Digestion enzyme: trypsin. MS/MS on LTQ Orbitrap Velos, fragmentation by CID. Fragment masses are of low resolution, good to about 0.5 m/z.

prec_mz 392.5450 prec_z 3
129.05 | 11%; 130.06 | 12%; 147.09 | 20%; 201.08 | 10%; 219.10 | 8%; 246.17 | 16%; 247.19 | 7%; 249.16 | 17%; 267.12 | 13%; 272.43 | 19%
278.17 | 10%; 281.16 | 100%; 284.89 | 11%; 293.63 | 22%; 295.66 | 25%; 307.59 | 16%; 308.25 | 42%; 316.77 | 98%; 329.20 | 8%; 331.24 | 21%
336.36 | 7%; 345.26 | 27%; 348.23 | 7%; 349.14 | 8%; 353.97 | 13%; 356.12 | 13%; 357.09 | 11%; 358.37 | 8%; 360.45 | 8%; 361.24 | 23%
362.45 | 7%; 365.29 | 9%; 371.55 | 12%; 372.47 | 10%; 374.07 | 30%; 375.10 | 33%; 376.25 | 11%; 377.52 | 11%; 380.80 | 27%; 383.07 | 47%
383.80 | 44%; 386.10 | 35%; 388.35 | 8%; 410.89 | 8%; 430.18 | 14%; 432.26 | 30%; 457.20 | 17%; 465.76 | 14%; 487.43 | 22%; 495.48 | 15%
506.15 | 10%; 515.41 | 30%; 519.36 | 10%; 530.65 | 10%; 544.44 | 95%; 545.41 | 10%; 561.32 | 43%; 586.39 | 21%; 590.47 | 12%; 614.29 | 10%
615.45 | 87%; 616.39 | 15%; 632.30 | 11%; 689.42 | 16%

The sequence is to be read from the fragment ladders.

The precursor's neutral mass is 1174.613 Da, given m/z 392.5450 and charge 3+.

In the y series, reading runs from the C-terminus and begins at water plus a proton (19.018):
y1 147.09: +128.07 = K/Q
y2 246.17: +99.08 = V
y4 388.35: +142.18 = perhaps A + A
y5 487.43: +99.08 = V
y6 544.44: +57.01 = G
y7 615.45: +71.01 = A
Last y ion to MH+: 560.17 = an unresolved gap

b ladder from the N-terminus, baseline proton = 1.007:
b 361.24: +360.23 = an unresolved gap
b 432.26: +71.02 = A
b 561.32: +129.06 = E
b 632.30: +70.98 = A
b 689.42: +57.12 = G

Sequence with mass gaps: [gap 360.23]AEAGV[gap 142.18]V(K/Q).

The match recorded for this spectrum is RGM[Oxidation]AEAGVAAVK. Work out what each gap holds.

RGM[Oxidation] accounts for the 360.23 gap (calc. 360.158).
AA accounts for the 142.18 gap (calc. 142.074).
Its calculated mass is 1174.613 Da, and the precursor gives 1174.613.

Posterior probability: 99%
Interpreted peaks: 147.09 y1, 246.17 y2, 281.16 b5++, 308.25 y7++, 316.77 b6++, 336.36 b7-H2O++, 345.26 b7++, 361.24 b3, 388.35 y4, 430.18 b9++, 432.26 b4, 465.76 b10++, 487.43 y5, 515.41 b11++, 544.44 y6, 545.41 y6 isotope, 561.32 b5, 614.29 b6-H2O, 615.45 y7, 616.39 y7 isotope, 632.30 b6, 689.42 b7